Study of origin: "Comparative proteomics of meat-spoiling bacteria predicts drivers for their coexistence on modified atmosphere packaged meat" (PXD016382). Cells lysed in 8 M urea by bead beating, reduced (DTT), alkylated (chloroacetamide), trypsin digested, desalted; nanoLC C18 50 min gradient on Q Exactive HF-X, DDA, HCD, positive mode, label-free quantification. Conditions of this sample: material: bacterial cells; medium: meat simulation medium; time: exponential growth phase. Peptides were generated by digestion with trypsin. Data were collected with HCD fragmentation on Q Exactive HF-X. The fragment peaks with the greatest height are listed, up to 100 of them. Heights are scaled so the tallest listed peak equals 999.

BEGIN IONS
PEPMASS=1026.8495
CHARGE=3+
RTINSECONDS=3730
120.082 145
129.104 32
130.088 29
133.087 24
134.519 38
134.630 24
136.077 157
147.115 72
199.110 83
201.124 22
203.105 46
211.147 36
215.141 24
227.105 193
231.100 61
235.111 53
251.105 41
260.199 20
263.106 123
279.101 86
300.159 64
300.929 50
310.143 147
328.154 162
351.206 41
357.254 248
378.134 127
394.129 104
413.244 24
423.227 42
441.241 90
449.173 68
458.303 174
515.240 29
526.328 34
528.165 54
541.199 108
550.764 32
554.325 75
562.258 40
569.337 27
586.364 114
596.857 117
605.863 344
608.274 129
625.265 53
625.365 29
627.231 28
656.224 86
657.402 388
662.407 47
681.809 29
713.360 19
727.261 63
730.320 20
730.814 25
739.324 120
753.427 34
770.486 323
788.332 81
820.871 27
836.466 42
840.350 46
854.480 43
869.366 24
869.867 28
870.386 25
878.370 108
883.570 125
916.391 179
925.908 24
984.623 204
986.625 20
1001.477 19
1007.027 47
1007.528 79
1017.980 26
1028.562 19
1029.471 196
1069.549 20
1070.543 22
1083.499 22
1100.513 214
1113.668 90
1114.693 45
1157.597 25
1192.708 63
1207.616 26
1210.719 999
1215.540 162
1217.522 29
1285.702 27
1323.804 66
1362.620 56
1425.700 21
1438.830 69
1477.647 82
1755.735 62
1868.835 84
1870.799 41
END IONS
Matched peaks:
| m/z | ion |
|---|---|
| 147.115 | y1 +K |
| 260.199 | y2 +L |
| 357.254 | y3 +P |
| 458.303 | y4 +T |
| 586.364 | y5 +Q |
| 657.402 | y6 +A |
| 770.486 | y7 +I |
| 883.570 | y8 +L |
| 984.623 | y9 +T |
| 1113.668 | y10 +E |
| 1210.719 | y11 +P |
| 605.863 | y11(2+) |
| 1323.804 | y12 +L |
| 662.407 | y12(2+) |
| 1438.830 | y13 +D |
| 231.100 | b2 +TE |
| 625.265 | b5 +EQH |
| 788.332 | b6 +Y |
| 916.391 | b7 +Q |
| 1029.471 | b8 +L |
| 515.240 | b8(2+) |
| 1100.513 | b9 +A |
| 550.764 | b9(2+) |
| 1215.540 | b10 +D |
| 608.274 | b10(2+) |
| 1362.620 | b11 +F |
| 681.809 | b11(2+) |
| 1477.647 | b12 +D |
| 739.324 | b12(2+) |
| 1755.735 | b14 +YD |
| 878.370 | b14(2+) |
| 1868.835 | b15 +L |
| 129.104 | y1-H2O |
| 130.088 | y1-NH3 |
| 569.337 | y5-NH3 |
| 1192.708 | y11-H2O |
| 596.857 | y11-H2O(2+) |
| 730.320 | b12-H2O(2+) |
| 730.814 | b12-NH3(2+) |
| 869.366 | b14-H2O(2+) |
| 925.908 | b15-H2O(2+) |
| 203.105 | a2 |
| 1001.477 | a8 |
| 199.110 | internal TP |
| 211.147 | internal LP |
| 215.141 | internal TL |
| 227.105 | internal PE |
| 235.111 | internal DF-CO |
| 251.105 | internal DY-CO |
| 263.106 | internal DF |
| 279.101 | internal DY |
| 300.159 | internal LAD |
| 310.143 | internal PET-H2O |
| 328.154 | internal PET |
| 378.134 | internal DFD |
| 394.129 | internal DYD |
| 441.241 | internal LPET |
| 449.173 | internal ADFD |
| 541.199 | internal DFDY |
| 554.325 | internal PETLI |
| 625.365 | internal PETLIA |
| 120.082 | imm. F |
| 136.077 | imm. Y |
| 869.867 | b14-H2O(2+)+i |
First choice: TEEQHYQLADFDYDLPETLIAQTPLK (secure)
Modified residues: none; Formula: C139H208N32O47; Error: +12.9 ppm; Bond coverage: 22 of 25; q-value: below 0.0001